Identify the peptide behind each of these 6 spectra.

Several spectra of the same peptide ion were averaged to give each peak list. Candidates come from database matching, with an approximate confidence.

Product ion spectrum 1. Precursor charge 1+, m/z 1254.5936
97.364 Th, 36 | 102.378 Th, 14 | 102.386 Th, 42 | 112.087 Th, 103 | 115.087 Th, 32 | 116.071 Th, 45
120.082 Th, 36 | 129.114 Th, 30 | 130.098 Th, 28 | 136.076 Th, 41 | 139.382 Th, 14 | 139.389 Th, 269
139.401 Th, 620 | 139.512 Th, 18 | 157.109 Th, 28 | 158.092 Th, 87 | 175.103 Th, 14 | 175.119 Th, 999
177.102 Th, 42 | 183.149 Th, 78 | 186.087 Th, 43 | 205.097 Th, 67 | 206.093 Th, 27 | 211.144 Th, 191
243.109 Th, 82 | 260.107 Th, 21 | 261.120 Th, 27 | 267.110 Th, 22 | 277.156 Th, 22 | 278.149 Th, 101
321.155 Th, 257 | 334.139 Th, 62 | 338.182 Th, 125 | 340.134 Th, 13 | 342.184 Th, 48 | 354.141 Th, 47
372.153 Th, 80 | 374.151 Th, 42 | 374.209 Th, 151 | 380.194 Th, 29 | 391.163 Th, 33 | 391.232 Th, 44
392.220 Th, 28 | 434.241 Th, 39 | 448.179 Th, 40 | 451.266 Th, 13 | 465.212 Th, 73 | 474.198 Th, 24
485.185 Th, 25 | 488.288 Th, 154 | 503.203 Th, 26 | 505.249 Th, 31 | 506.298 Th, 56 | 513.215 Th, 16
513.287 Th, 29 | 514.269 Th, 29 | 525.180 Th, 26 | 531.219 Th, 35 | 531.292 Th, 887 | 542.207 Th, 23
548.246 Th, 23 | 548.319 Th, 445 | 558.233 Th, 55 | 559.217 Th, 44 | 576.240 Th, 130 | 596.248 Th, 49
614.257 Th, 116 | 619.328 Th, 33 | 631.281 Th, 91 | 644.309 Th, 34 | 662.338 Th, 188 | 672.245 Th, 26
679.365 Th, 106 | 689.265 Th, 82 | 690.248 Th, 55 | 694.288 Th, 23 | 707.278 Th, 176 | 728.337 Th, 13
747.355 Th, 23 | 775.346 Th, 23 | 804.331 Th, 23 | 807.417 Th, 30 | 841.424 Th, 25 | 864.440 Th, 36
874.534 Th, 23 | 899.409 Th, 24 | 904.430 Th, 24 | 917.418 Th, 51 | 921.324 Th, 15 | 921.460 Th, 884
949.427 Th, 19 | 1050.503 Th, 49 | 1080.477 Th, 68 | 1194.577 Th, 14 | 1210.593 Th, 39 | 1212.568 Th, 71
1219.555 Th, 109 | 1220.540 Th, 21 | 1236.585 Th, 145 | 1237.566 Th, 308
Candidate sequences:
1) GFEGGQMPLYR (almost certain, 99%)
Explained intensity: 58%
Species: Escherichia coli
Assignments: {"y1": 175.119, "y8": 921.460, "y4": 548.319, "p-NH3": 1237.566, "internal-PL": 211.144, "y5-NH3": 662.338, "b7": 707.278, "internal-PLY": 374.209, "p-H2O": 1236.585, "b6": 576.240, "y2": 338.182, "y5": 679.365, "Imm-R-NH3": 112.087, "internal-GQ-CO": 158.092, "internal-GGQ": 243.109, "b7-H2O": 689.265, "internal-EGGQ": 372.153, "internal-PL-CO": 183.149, "b10": 1080.477, "b2": 205.097, "b3": 334.139, "b6-H2O": 558.233, "b7-NH3": 690.248, "b9": 917.418, "y9": 1050.503, "internal-MPL": 342.184, "b6-NH3": 559.217, "internal-GQ": 186.087, "internal-GGQM": 374.151, "a2": 177.102, "Imm-Y": 136.076, "b5": 448.179, "y7": 864.440, "Imm-F": 120.082, "b4": 391.163, "internal-MPLY": 505.249, "Imm-R": 129.114, "y6": 807.417, "y1-H2O": 157.109, "y8-NH3": 904.430, "b9-H2O": 899.409, "a6": 548.246, "b8": 804.331, "internal-LY": 277.156, "internal-QM": 260.107, "y3": 451.266}

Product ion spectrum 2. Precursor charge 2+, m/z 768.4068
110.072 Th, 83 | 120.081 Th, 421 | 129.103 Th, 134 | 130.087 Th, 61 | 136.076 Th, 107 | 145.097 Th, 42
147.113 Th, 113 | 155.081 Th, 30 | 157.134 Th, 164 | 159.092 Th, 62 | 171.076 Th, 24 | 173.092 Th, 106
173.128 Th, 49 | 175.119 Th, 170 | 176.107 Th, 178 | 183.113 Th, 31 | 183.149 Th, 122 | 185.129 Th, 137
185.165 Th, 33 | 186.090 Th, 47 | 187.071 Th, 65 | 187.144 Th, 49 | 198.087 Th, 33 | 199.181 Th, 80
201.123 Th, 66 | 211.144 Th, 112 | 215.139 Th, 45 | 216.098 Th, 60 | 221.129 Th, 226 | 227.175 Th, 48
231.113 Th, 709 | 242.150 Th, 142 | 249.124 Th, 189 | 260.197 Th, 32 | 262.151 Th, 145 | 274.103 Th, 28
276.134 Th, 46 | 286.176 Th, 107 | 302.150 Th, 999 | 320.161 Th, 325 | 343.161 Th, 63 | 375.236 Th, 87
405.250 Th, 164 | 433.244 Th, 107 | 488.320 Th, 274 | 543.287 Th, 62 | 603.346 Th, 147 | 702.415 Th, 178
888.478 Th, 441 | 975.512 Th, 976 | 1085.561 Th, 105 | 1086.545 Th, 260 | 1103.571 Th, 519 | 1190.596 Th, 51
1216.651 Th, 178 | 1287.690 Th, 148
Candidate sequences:
1) FTALQSGEVDLLSR (almost certain, 99%)
Explained intensity: 85%
Species: Escherichia coli
Assignments: {"b3-H2O": 302.150, "y9": 975.512, "b2-H2O": 231.113, "y10": 1103.571, "y8": 888.478, "Imm-F": 120.081, "b3": 320.161, "y4": 488.320, "y10-NH3": 1086.545, "a2": 221.129, "b2": 249.124, "y11": 1216.651, "y6": 702.415, "y1": 175.119, "a4": 405.250, "internal-AL-CO": 157.134, "y12": 1287.690, "y5": 603.346, "y2": 262.151, "internal-LQ": 242.150, "internal-AL": 185.129, "internal-TAL": 286.176, "b4": 433.244, "internal-TA": 173.092, "y10-H2O": 1085.561, "y3": 375.236, "internal-LL-CO": 199.181, "internal-LS": 201.123, "internal-GE": 187.071, "b5-H2O": 543.287, "internal-QS": 216.098, "internal-LS-CO": 173.128, "internal-LL": 227.175, "internal-TA-CO": 145.097, "internal-QS-H2O": 198.087, "internal-LS-H2O": 183.113, "internal-TA-H2O": 155.081, "internal-SGE": 274.103}

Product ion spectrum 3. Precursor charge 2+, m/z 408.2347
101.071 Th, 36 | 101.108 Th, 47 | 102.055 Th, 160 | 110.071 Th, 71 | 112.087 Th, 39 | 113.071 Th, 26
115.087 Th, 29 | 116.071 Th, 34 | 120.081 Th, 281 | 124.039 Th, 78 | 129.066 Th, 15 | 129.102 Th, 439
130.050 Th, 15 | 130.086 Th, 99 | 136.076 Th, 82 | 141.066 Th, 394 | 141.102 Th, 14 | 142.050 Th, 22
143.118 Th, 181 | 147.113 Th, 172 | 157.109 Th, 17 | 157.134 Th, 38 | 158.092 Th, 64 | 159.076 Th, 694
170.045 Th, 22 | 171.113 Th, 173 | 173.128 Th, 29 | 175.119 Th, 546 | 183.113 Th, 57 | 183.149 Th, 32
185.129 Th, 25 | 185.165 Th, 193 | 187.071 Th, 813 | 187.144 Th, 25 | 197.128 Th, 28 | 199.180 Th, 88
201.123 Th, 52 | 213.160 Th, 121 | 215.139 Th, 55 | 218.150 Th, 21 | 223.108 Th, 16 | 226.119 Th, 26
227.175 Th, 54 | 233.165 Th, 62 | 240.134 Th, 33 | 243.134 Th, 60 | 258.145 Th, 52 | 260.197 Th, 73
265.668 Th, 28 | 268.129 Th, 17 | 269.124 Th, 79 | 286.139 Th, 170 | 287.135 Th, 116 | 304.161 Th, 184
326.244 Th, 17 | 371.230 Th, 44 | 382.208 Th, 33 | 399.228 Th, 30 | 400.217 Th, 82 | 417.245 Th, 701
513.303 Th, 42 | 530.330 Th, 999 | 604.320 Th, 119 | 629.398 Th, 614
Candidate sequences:
1) GEVLLER (almost certain, 99%)
Explained intensity: 66%
Species: Escherichia coli
Assignments: {"y4": 530.330, "b2": 187.071, "y3": 417.245, "a2": 159.076, "y5": 629.398, "y1": 175.119, "internal-VL-CO": 185.165, "y2": 304.161, "b3": 286.139, "Imm-E": 102.055, "internal-VL": 213.160, "y2-NH3": 287.135, "internal-LL-CO": 199.180, "y3-NH3": 400.217, "y1-NH3": 158.092, "internal-LE": 243.134, "internal-LE-CO": 215.139, "internal-LL": 227.175, "a3": 258.145, "y4-NH3": 513.303, "Imm-R-NH3": 112.087, "y3-H2O": 399.228, "y4^2": 265.668, "b3-H2O": 268.129, "internal-VLL": 326.244, "y1-H2O": 157.109}

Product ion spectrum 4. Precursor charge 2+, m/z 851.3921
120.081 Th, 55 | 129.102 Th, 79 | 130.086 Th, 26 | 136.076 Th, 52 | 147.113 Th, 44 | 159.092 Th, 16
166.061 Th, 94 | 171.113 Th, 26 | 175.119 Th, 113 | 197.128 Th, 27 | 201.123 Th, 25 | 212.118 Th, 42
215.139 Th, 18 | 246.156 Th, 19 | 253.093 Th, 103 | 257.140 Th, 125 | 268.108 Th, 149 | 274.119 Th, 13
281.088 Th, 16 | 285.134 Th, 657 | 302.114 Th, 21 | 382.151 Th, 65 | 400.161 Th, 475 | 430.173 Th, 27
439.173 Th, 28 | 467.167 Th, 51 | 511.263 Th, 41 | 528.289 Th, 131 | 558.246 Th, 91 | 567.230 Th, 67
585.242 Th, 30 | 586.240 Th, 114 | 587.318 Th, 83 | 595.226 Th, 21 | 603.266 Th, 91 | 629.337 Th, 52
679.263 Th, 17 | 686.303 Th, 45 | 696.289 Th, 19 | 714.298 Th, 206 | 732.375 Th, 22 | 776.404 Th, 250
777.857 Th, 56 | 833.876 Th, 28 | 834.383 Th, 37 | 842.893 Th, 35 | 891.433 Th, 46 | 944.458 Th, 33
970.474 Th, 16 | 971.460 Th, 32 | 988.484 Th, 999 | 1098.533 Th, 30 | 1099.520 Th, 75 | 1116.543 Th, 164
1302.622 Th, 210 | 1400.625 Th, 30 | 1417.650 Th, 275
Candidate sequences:
1) FHDWQPDFTPANAR (almost certain, 99%)
Explained intensity: 82%
Species: Escherichia coli
Assignments: {"y9": 988.484, "b2": 285.134, "b3": 400.161, "y12": 1417.650, "y7": 776.404, "y11": 1302.622, "b5": 714.298, "y10": 1116.543, "y5": 528.289, "a2": 257.140, "b4": 586.240, "y1": 175.119, "internal-HD": 253.093, "a4": 558.246, "y10-NH3": 1099.520, "internal-HDWQ": 567.230, "b3-H2O": 382.151, "y13^2": 777.857, "Imm-F": 120.081, "y6": 629.337, "y8": 891.433, "a5": 686.303, "y5-NH3": 511.263, "y9-NH3": 971.460, "y10-H2O": 1098.533, "y12-NH3": 1400.625, "internal-HDW": 439.173, "internal-DWQ": 430.173, "internal-DW": 302.114, "y2": 246.156, "b5-H2O": 696.289, "y9-H2O": 970.474, "Imm-W": 159.092, "internal-DW-CO": 274.119}

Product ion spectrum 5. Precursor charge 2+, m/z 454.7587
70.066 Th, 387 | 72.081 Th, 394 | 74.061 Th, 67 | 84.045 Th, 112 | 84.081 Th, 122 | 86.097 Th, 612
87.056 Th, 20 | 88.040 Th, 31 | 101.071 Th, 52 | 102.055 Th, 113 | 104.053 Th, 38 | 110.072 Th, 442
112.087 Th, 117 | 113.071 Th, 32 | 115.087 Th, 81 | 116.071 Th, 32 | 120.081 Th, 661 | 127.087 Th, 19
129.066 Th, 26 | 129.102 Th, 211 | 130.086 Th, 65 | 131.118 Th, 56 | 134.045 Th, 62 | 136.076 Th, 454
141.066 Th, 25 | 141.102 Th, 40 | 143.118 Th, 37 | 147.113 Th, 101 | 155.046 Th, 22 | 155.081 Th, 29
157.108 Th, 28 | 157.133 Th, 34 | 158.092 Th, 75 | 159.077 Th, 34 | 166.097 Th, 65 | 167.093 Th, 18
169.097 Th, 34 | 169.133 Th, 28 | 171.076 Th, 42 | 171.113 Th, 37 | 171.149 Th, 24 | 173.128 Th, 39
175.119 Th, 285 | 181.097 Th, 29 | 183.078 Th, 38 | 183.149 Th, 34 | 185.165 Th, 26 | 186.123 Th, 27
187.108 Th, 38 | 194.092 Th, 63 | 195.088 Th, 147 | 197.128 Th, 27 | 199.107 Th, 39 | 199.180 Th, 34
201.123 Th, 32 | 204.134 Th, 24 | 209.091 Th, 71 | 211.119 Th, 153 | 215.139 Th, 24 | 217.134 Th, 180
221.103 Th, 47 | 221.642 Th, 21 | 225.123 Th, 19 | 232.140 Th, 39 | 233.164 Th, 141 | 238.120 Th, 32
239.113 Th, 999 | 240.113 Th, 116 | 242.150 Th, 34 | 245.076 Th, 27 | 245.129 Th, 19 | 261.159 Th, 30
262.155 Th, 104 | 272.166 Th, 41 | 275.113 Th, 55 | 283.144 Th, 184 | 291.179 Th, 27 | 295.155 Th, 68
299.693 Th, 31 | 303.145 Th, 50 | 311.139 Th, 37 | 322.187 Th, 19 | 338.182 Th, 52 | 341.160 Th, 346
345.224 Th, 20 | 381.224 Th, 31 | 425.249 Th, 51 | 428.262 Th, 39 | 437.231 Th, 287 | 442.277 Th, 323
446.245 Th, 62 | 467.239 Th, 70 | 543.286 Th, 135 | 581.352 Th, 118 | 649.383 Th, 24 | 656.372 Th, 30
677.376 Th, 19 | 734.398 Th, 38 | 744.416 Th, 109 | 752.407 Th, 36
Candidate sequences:
1) FYRPLGR (almost certain, 99%)
Explained intensity: 38%
Species: Escherichia coli
Assignments: {"Imm-F": 120.081, "Imm-L/I": 86.097, "Imm-Y": 136.076, "Imm-P": 70.066, "y4": 442.277, "y1": 175.119, "a2": 283.144, "y5-NH3": 581.352, "Imm-R-NH3": 112.087, "y6-NH3": 744.416, "y1-NH3": 158.092, "b3": 467.239, "p-NH3^2": 446.245, "y4-NH3": 425.249, "y2": 232.140, "b6": 734.398, "b2": 311.139, "y6^2": 381.224, "y5^2": 299.693, "y1-H2O": 157.108, "y5-NH3^2": 291.179, "a5": 649.383, "y4^2": 221.642, "y3": 345.224, "b5": 677.376}

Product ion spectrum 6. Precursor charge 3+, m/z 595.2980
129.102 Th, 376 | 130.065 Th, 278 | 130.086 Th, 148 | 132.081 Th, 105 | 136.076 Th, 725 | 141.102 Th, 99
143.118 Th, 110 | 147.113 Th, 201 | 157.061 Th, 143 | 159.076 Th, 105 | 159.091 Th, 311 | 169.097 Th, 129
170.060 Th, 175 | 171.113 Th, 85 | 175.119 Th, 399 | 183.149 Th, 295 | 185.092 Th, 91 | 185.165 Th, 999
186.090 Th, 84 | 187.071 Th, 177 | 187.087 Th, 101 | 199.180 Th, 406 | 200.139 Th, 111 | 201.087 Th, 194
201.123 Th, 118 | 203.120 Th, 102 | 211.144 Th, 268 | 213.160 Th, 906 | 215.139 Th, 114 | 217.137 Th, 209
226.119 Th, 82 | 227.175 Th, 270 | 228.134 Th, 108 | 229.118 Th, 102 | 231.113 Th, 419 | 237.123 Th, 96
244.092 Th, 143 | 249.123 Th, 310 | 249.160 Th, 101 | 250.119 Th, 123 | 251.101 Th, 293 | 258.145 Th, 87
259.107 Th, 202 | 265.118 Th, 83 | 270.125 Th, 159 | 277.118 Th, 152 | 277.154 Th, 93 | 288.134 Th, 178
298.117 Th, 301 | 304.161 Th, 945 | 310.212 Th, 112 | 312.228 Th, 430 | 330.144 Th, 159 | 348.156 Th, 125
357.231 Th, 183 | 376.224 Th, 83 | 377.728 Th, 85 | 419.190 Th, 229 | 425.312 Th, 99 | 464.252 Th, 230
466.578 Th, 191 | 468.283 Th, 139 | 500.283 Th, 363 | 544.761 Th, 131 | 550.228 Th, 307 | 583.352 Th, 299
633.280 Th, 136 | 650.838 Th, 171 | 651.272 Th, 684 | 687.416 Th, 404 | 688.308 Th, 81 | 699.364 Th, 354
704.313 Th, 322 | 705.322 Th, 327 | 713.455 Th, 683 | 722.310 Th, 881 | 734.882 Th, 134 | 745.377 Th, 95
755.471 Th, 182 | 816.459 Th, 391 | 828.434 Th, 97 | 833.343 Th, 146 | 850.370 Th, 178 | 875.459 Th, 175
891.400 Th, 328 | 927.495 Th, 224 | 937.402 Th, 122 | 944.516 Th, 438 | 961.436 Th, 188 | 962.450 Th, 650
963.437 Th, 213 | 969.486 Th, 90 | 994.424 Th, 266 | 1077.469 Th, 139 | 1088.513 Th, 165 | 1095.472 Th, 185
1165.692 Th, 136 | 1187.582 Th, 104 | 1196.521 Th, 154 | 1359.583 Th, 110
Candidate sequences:
1) EWAPLVMEGRDPQQK (highly likely, 90%)
Explained intensity: 14%
Species: Escherichia coli
Assignments: {"y1-H2O": 129.102, "y4": 500.283, "y12^2": 699.364, "Imm-W": 159.091, "b2-H2O": 298.117, "y1": 147.113, "y12^3": 466.578, "a2": 288.134, "y11^2": 650.838, "y9": 1088.513, "y1-NH3": 130.086, "y13^2": 734.882, "y9^2": 544.761, "y10": 1187.582, "y7": 828.434, "y2-NH3": 258.145}

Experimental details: Sample species: Escherichia coli. The peptide ions were fragmented by HCD.